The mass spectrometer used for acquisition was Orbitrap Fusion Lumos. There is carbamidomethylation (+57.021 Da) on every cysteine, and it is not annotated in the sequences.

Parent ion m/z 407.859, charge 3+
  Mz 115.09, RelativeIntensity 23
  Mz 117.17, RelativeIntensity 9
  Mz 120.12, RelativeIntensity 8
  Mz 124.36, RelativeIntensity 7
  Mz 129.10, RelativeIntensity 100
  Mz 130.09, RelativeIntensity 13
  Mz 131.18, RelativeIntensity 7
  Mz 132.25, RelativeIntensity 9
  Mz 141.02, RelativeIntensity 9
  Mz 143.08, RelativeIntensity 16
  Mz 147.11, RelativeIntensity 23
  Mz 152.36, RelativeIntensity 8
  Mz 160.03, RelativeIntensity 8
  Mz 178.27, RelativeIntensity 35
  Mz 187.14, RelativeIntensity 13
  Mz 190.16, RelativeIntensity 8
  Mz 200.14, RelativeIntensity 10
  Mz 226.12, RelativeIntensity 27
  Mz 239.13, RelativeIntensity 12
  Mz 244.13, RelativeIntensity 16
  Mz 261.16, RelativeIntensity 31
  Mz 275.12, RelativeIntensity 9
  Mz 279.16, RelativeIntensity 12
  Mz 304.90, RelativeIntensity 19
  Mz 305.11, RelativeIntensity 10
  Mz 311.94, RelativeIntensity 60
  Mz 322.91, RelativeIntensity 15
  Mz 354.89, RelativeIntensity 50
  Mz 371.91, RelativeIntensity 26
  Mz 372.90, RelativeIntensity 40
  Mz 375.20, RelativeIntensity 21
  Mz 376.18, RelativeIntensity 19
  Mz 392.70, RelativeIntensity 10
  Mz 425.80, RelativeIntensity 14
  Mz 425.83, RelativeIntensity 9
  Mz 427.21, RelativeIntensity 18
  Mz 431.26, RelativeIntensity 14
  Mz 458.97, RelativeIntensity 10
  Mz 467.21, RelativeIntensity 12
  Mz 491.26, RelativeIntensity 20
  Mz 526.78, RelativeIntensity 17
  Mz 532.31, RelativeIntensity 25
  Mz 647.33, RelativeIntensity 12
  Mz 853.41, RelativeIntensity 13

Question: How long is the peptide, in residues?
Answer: 11 amino acid residues.

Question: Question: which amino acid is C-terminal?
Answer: Residue: lysine (K).

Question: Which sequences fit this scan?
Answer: AAKS(ph)HDTGLNK, probability 99%

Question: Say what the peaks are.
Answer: 147.11: y1; 261.16: y2; 431.26: y4; 532.31: y5; 647.33: y6; 392.70: y7^2+; 143.08: b2; 129.10: y1-18; 130.09: y1-17; 244.13: y2-17; 853.41: y8-98; 427.21: y8-98^2+; 491.26: y9-98^2+; 526.78: y10-98^2+; 239.13: b5-98^2+; 115.09: a2; 375.20: prec-98^3+

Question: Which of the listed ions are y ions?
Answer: y1, y2, y4, y5, y6 and y7.

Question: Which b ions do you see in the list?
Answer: b2.

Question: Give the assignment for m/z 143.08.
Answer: The ion at m/z 143.08 is b2, corresponding to the first 2 residues (AA), charge 1+.